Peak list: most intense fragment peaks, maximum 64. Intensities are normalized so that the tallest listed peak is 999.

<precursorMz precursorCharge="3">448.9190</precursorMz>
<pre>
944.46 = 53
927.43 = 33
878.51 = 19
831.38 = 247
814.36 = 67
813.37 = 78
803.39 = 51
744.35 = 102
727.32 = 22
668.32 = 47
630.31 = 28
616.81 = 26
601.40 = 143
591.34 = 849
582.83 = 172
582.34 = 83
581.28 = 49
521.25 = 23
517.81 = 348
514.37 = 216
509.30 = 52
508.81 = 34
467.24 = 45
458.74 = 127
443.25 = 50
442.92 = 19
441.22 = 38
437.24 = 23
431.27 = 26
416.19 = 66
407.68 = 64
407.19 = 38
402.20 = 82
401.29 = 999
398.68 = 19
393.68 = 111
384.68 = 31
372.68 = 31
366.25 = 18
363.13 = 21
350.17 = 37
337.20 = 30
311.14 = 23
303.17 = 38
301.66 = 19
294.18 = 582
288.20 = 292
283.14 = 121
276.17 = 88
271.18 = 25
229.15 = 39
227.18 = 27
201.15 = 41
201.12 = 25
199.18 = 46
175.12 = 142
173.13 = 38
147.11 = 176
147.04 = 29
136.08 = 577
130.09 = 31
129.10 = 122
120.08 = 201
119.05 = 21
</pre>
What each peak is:
175.12 → y1 +R
288.20 → y2 +I
401.29 → y3 +L
201.15 → y3^2
514.37 → y4 +L
601.40 → y5 +S
878.51 → y7 +YN
517.81 → y8^2 +R
591.34 → y9^2 +F
311.14 → b2 +YF
467.24 → b3 +R
630.31 → b4 +Y
744.35 → b5 +N
372.68 → b5^2
831.38 → b6 +S
416.19 → b6^2
944.46 → b7 +L
271.18 → y2-NH3
508.81 → y8-H2O^2
509.30 → y8-NH3^2
582.34 → y9-H2O^2
582.83 → y9-NH3^2
727.32 → b5-NH3
813.37 → b6-H2O
814.36 → b6-NH3
407.19 → b6-H2O^2
407.68 → b6-NH3^2
927.43 → b7-NH3
283.14 → a2
803.39 → a6
442.92 → precursor-H2O^3
443.25 → precursor-NH3^3
173.13 → int SL-CO
199.18 → int LL-CO
201.12 → int SL
227.18 → int LL
581.28 → int FRYN
120.08 → imm(F)
136.08 → imm(Y)
Candidate: YFRYNSLLIR
Match probability: 99%
Not ruled out: none
Mods: none | Calculated monoisotopic mass: 1343.7350 Da | Share of listed intensity explained: 75% | Bonds covered: 9 of 9

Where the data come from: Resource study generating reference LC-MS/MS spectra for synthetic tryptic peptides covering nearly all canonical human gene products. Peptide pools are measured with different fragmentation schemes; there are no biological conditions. Sample details: run type: standard. Fragmentation type: HCD. Origin: chemical peptide synthesis.